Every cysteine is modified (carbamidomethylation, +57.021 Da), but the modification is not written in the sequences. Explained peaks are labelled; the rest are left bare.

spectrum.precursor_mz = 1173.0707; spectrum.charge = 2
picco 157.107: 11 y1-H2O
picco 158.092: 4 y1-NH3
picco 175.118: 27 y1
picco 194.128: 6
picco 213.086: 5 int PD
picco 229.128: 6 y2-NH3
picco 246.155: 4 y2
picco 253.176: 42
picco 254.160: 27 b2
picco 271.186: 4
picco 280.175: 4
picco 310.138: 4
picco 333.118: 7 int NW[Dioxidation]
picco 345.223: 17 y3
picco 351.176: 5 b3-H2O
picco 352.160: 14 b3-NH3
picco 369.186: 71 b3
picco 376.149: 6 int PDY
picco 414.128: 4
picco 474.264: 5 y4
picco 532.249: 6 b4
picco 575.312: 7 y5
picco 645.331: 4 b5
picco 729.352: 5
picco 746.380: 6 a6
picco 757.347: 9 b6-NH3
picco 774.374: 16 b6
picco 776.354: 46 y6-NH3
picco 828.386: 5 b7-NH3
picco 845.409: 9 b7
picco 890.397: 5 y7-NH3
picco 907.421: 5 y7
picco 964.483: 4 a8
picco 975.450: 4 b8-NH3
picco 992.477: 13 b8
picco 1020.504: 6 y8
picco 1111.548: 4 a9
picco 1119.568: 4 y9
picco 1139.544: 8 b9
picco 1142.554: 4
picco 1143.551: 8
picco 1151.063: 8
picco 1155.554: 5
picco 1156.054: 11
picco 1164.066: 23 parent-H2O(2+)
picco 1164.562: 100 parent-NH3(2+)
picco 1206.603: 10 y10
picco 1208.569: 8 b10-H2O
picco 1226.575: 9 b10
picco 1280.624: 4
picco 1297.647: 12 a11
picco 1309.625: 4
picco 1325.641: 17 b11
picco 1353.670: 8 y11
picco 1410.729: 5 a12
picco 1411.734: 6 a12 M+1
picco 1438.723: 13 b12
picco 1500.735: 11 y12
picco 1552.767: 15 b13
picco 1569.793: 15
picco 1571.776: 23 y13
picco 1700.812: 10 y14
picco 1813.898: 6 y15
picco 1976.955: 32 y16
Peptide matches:
#1 RPDYIEAFFSVINW[Dioxidation]TEVAR	90%
Elemental formula: C108H157N27O32; Cleavages seen: 17 of 18; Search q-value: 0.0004; Measured neutral mass: 2344.127 Da; Stretches of unproven order: R1-P2

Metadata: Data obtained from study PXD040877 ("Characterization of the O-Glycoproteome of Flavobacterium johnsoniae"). Sample origin: Flavobacterium johnsoniae UW101. The sample: strain: UW101; material: soluble fraction; extract: SDS-PAGE gel bands, trypsin digest. enzyme=trypsin. MS instrument: Orbitrap Fusion Lumos.